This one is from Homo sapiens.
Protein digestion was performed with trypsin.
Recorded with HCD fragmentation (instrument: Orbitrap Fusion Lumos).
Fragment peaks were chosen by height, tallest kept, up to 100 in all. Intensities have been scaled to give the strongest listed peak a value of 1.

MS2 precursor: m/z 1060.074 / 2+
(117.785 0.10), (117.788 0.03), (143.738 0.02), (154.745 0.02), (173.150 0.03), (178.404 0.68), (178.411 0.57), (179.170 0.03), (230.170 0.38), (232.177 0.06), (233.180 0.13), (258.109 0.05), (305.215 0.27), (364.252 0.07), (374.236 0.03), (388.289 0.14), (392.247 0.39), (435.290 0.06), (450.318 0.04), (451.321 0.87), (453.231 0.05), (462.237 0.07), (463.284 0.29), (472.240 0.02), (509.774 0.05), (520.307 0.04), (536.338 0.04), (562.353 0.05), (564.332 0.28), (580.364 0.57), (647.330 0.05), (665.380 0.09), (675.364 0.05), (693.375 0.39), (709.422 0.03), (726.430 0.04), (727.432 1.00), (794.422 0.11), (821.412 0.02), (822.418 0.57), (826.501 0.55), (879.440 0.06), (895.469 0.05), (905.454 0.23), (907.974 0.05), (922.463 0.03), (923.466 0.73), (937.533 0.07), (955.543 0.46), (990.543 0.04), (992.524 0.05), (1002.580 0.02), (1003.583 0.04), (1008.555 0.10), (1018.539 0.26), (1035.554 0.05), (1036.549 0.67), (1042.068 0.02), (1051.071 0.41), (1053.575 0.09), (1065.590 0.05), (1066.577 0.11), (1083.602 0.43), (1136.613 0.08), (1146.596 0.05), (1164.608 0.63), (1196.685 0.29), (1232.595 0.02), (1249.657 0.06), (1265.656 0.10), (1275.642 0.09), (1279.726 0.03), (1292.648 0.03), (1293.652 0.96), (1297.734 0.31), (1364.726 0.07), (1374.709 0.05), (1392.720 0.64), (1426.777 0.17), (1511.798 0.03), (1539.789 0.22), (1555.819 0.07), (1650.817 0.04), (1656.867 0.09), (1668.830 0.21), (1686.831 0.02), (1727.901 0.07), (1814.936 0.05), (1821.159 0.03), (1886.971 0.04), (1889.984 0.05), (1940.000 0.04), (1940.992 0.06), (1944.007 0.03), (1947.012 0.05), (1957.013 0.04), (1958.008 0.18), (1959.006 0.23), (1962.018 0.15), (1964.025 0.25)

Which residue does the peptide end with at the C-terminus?
Lysine, i.e. K.

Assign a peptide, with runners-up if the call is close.
(tmtpro)-SATEETLQEVFEK(tmtpro) - almost certain

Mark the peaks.
258.11 = int(QE), 305.22 = whole tag, 364.25 = a1, 392.25 = b1, 435.29 = a2, 451.32 = y1, 463.28 = b2, 472.24 = int(ETLQ), 536.34 = a3, 562.35 = y2-H2O, 564.33 = b3, 580.36 = y2, 665.38 = a4, 675.36 = b4-H2O, 693.38 = b4, 709.42 = y3-H2O, 727.43 = y3, 794.42 = a5, 822.42 = b5, 826.50 = y4, 895.47 = a6, 905.45 = b6-H2O, 923.47 = b6, 937.53 = y5-H2O, 955.54 = y5, 1008.56 = a7, 1018.54 = b7-H2O, 1036.55 = b7, 1051.07 = prec-H2O^2, 1065.59 = y6-H2O, 1066.58 = y6-NH3, 1083.60 = y6, 1136.61 = a8, 1146.60 = b8-H2O, 1164.61 = b8, 1196.69 = y7, 1265.66 = a9, 1275.64 = b9-H2O, 1279.73 = y8-H2O, 1293.65 = b9, 1297.73 = y8, 1364.73 = a10, 1374.71 = b10-H2O, 1392.72 = b10, 1426.78 = y9, 1511.80 = a11, 1539.79 = b11, 1555.82 = y10, 1650.82 = b12-H2O, 1656.87 = y11, 1668.83 = b12, 1727.90 = y12

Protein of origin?
Nucleolin (NCL, P19338), residues 496 to 508.